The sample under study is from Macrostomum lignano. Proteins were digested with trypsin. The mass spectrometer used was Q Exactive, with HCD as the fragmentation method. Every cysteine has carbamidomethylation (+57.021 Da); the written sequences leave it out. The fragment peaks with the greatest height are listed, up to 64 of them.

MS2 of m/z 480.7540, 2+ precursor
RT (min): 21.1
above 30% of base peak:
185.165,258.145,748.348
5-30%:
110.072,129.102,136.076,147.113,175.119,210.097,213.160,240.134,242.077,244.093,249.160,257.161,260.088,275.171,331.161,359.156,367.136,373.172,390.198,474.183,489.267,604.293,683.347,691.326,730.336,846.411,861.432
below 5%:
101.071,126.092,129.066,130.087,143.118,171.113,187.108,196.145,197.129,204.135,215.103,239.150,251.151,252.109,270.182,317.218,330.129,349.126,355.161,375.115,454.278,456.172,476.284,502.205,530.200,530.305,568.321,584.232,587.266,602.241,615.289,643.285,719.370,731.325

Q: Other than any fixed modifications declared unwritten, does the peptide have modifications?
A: No.

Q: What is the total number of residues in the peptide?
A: Number of residues: 9.

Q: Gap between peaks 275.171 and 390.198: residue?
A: The two peaks differ by 115.027; this matches aspartate (D), residue mass 115.027.

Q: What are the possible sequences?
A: VLGSDVDQK (firm)

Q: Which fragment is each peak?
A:
101.071  imm Q
129.102  y1-H2O
130.087  y1-NH3
143.118  internal LG-CO
147.113  y1
171.113  internal LG
185.165  a2
187.108  internal DV-CO
213.160  b2
215.103  internal DV
242.077  internal GSD-H2O
244.093  internal DQ
257.161  y2-H2O
258.145  y2-NH3
260.088  internal GSD
270.182  b3
275.171  y2
330.129  internal DVD
359.156  internal GSDV
373.172  y3-NH3
390.198  y3
489.267  y4
587.266  y5-NH3
604.293  y5
691.326  y6
730.336  y7-H2O
731.325  y7-NH3
748.348  y7
861.432  y8

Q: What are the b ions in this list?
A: b2 and b3.

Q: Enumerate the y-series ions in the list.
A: y1, y2, y3, y4, y5, y6, y7 and y8.